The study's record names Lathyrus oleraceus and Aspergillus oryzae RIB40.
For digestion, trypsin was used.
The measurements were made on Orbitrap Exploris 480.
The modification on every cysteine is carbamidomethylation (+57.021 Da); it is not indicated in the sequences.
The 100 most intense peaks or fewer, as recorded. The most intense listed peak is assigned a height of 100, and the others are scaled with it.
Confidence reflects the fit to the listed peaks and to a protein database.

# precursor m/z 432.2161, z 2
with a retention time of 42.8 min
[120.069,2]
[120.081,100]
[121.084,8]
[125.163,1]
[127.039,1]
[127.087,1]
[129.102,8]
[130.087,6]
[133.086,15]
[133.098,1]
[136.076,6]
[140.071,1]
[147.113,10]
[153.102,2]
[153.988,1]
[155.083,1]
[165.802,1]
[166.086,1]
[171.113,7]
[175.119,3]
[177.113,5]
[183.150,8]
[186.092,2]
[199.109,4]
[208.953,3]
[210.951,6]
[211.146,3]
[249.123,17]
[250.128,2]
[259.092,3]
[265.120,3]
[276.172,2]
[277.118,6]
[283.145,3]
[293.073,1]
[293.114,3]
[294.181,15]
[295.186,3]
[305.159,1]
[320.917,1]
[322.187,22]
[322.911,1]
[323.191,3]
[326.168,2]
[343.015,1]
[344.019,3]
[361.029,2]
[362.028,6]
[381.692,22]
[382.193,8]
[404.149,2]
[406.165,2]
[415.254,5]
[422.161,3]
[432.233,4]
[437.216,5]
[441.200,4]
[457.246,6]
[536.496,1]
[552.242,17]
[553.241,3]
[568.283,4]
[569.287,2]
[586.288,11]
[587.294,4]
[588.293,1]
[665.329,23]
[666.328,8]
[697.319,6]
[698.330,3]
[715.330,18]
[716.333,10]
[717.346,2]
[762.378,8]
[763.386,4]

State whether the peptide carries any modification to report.
None to report.

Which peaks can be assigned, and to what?
immonium F 120.081; y5 665.329; y6++ 381.692; y2 322.187; y4 552.242; b3-H2O 294.181; immonium F isotope 121.084; y6++ isotope 382.193; y6 762.378; PL-CO internal 183.150; y5 isotope 666.328; a2 171.113; y3 437.216; PLDD internal 441.200; b2 199.109; y6 isotope 763.386; y1 175.119; PL internal 211.146; y4 isotope 553.241; y2 isotope 323.191; b3-H2O isotope 295.186; y2-NH3 305.159

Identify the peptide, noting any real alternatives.
TPLDDFR 99%

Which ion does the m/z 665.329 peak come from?
The peak at m/z 665.329 belongs to y5, i.e. the last 5 residues (LDDFR), charge 1+.

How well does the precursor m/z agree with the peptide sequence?
Theoretical m/z = 432.2165, thus error = -1.0 ppm.

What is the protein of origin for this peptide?
Carboxypeptidase (AO090010000534, Q2TWJ3, Aspergillus oryzae), residues 53 to 59.

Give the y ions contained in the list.
y1, y2, y3, y4, y5 and y6.